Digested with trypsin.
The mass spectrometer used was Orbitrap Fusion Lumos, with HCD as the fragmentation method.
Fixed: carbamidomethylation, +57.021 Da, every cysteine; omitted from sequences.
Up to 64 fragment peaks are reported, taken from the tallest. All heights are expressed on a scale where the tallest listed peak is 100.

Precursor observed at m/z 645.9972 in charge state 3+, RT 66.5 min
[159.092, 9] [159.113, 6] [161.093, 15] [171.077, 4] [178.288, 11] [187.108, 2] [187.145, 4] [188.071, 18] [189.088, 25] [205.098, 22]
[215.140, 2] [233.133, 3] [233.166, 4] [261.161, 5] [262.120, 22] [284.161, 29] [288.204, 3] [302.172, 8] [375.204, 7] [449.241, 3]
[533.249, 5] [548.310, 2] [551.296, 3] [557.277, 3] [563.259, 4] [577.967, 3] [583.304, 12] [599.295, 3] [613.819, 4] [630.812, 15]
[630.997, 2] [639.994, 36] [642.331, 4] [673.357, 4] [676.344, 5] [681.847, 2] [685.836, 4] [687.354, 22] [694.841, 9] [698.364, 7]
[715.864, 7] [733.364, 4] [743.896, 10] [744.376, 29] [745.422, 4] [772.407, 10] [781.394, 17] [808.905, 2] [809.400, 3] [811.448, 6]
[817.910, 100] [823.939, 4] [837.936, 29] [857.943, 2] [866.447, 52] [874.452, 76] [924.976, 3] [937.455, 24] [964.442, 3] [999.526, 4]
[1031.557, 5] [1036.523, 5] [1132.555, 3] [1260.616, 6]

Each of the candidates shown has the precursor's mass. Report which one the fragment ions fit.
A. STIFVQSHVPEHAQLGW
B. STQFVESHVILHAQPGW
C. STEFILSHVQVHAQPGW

A; STIFVQSHVPEHAQLGW. b and y ions matched in the spectrum: 21 for A, 8 for B and 7 for C.

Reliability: 0.99
Ions assigned: [(205.10, "y1"), (262.12, "y2"), (375.20, "y3"), (937.46, "y8"), (1036.52, "y9"), (1260.62, "y11"), (630.81, "y11(2+)"), (694.84, "y12(2+)"), (744.38, "y13(2+)"), (817.91, "y14(2+)"), (874.45, "y15(2+)"), (583.30, "y15(3+)"), (924.98, "y16(2+)"), (189.09, "b2"), (302.17, "b3"), (449.24, "b4"), (548.31, "b5"), (999.53, "b9"), (681.85, "b12(2+)"), (781.39, "b14(2+)"), (837.94, "b15(2+)"), (866.45, "b16(2+)"), (557.28, "y5-NH3"), (685.84, "y12-H2O(2+)"), (808.91, "y14-H2O(2+)"), (809.40, "y14-NH3(2+)"), (171.08, "b2-H2O"), (284.16, "b3-H2O"), (161.09, "a2"), (639.99, "parent-H2O(3+)"), (187.15, "int TI-CO"), (215.14, "int TI"), (233.17, "int IF-CO"), (261.16, "int IF"), (563.26, "int PEHAQ"), (676.34, "int PEHAQL"), (159.09, "imm(W)")]